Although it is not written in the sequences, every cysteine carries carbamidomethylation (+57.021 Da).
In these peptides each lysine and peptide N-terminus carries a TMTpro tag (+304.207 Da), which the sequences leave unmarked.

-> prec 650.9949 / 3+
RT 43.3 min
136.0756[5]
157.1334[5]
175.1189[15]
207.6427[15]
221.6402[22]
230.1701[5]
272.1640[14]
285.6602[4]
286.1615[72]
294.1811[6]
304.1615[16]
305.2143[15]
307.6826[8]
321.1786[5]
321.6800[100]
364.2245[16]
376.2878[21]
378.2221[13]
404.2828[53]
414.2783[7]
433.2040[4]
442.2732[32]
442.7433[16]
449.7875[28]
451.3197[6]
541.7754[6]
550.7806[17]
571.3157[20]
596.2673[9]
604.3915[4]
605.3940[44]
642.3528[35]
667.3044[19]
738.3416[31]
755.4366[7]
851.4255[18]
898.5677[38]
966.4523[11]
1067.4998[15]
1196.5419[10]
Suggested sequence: HEAIETDIAAYEER [99%]
Modified residues: only the fixed ones | Molecular formula: C78[13C]7H132N20[15N]2O30 | Precursor error: -1.4 ppm | Share of listed intensity explained: 65% | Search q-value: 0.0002 | Protein match: Spectrin beta chain (Sptbn1, A6JQC5) | Location: 464-477 | Organism: Rattus norvegicus | Neutral mass: 1949.963 Da | Order not fixed by the main ion series: none
Fragment ions:
| m/z | ion |
|---|---|
| 175.1189 | y1 |
| 304.1615 | y2 |
| 433.2040 | y3 |
| 596.2673 | y4 |
| 667.3044 | y5 |
| 738.3416 | y6 |
| 851.4255 | y7 |
| 966.4523 | y8 |
| 1067.4998 | y9 |
| 1196.5419 | y10 |
| 442.2732 | b1 |
| 221.6402 | b1^2 |
| 571.3157 | b2 |
| 286.1615 | b2^2 |
| 642.3528 | b3 |
| 321.6800 | b3^2 |
| 755.4366 | b4 |
| 378.2221 | b4^2 |
| 442.7433 | b5^2 |
| 550.7806 | b7^2 |
| 541.7754 | b7-18^2 |
| 414.2783 | a1 |
| 136.0756 | Imm-Y |
| 305.2143 | cleaved tag |

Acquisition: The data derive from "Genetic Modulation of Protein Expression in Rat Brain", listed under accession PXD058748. Taxon: Rattus norvegicus. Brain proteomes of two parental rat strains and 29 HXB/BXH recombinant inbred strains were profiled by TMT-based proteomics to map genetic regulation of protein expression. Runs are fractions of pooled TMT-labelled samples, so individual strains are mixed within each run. Proteins were digested with trypsin. Instrument and fragmentation method: Orbitrap Fusion, HCD.